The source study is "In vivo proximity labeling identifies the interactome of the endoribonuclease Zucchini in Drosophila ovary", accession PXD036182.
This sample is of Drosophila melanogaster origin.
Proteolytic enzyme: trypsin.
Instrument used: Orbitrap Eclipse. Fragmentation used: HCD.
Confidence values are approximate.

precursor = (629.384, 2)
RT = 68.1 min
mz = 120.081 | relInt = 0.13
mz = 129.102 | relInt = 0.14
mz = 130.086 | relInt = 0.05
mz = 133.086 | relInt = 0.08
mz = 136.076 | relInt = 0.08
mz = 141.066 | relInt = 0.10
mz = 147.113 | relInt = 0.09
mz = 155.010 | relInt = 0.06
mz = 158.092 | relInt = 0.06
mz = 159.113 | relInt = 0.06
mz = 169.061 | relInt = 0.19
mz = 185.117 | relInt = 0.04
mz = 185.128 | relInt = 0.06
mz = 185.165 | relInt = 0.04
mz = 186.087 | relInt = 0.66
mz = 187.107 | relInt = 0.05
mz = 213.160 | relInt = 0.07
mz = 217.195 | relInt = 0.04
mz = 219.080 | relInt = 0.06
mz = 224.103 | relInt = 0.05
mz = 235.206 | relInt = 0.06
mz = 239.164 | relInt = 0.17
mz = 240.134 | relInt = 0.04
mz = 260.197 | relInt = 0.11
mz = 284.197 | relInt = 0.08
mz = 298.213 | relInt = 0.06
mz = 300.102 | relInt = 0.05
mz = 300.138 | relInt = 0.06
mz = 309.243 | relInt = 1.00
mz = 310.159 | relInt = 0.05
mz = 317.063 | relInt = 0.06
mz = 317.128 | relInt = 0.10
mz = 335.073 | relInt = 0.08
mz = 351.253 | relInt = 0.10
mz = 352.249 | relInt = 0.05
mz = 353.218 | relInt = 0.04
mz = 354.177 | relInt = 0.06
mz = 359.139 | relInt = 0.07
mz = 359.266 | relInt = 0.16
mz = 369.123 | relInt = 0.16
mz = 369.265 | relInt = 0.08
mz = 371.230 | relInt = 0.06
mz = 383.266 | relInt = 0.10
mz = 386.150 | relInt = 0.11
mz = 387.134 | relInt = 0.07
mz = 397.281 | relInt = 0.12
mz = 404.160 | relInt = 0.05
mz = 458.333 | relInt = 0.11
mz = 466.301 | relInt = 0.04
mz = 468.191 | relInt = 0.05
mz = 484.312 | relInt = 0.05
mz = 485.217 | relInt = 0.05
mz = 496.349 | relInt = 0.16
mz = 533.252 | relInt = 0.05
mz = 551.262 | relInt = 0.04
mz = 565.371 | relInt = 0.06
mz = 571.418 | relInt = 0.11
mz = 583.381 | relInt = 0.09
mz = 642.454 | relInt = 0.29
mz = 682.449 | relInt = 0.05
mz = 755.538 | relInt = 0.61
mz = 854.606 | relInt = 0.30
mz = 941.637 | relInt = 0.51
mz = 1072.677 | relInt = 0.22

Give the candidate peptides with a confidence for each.
ANMSVLALVVLK [0.99]

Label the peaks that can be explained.
147.113 = y1+, 260.197 = y2+, 359.266 = y3+, 458.333 = y4+, 571.418 = y5+, 642.454 = y6+, 755.538 = y7+, 854.606 = y8+, 941.637 = y9+, 1072.677 = y10+, 186.087 = b2+, 317.128 = b3+, 404.160 = b4+, 129.102 = y1-H2O+, 130.086 = y1-NH3+, 169.061 = b2-NH3+, 300.102 = b3-NH3+, 386.150 = b4-H2O+, 387.134 = b4-NH3+, 485.217 = b5-H2O+, 158.092 = a2+, 159.113 = internal-SV-CO, 185.128 = internal-LA, 185.165 = internal-VL-CO, 187.107 = internal-SV, 213.160 = internal-VL, 219.080 = internal-MS, 284.197 = internal-VLA, 298.213 = internal-LAL, 371.230 = internal-SVLA, 383.266 = internal-ALVV, 397.281 = internal-VLAL